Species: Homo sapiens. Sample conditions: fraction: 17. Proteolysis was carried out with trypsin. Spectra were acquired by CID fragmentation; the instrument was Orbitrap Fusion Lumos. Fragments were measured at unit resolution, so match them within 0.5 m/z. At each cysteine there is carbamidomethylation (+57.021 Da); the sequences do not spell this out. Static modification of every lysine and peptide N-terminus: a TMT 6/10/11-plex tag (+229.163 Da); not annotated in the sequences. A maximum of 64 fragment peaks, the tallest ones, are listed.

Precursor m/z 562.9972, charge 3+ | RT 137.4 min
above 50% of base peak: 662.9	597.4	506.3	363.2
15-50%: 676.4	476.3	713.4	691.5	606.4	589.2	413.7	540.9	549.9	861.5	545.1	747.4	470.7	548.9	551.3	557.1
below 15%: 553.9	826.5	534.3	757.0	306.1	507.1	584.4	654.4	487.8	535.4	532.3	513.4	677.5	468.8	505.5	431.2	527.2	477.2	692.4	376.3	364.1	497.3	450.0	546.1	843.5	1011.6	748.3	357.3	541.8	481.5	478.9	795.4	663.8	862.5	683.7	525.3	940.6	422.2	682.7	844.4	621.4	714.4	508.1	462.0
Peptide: AVLAELNASLLGMR (prob. 99%)
Mods: only the fixed ones
Theoretical neutral mass: 1685.9701 Da
Explained intensity: 79%
Bonds covered: 11 of 13
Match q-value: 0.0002
Source protein: Ribosome quality control complex subunit NEMF (NEMF, O60524)
Protein positions: 12-25
Protein's organism: Homo sapiens
Observed mass: 1685.970 Da
Residues whose order the peaks leave open: A1-L3
Labelled peaks:
b11++ 662.9
b10-H2O++ 597.4
b8++ 506.3
y3 363.2
y6 676.4
y4 476.3
b5 713.4
b12++ 691.5
b10++ 606.4
y5 589.2
b9-H2O++ 540.9
b9++ 549.9
y8 861.5
y7 747.4
b7++ 470.7
precursor-H2O+++ 557.1
b6 826.5
b13++ 757.0
y2 306.1
b4 584.4
y9++ 487.8
b3 513.4
y6 iso1 677.5
y8++ 431.2
y4 iso1 477.2
y3 iso1 364.1
y8-H2O 843.5
b8 1011.6
y7 iso1 748.3
y8 iso1 862.5
b7 940.6
b5 iso1 714.4